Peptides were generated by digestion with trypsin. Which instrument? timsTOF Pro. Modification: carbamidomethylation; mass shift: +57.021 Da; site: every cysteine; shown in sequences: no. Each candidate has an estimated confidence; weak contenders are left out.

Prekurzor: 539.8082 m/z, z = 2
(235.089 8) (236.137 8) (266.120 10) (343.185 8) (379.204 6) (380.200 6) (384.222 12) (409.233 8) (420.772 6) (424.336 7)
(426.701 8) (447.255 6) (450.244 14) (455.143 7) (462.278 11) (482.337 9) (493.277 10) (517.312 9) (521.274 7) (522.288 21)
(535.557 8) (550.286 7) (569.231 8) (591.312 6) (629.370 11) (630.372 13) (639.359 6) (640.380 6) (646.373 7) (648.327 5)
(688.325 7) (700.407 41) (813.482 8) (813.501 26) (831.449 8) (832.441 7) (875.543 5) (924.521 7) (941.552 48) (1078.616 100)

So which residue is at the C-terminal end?
R, arginine.

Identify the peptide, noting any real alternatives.
HQIAALAAAGR (prob. 99%)

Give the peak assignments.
{"629.370": "y7", "700.407": "y8 +A", "813.501": "y9 +I", "941.552": "y10 +Q", "266.120": "b2 +HQ", "379.204": "b3 +I", "450.244": "b4 +A", "521.274": "b5 +A", "924.521": "y10-NH3", "384.222": "QIAA internal"}

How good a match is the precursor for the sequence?
-2.3 ppm, based on a calculated m/z of 539.8094.

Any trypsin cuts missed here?
None were missed.

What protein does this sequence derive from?
Epoxide hydrolase (CCNA_01287, A0A0H3C661), residues 52 to 62.

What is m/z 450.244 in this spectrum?
What appears at m/z 450.244 is b4, namely the first 4 residues (HQIA), charge 1+.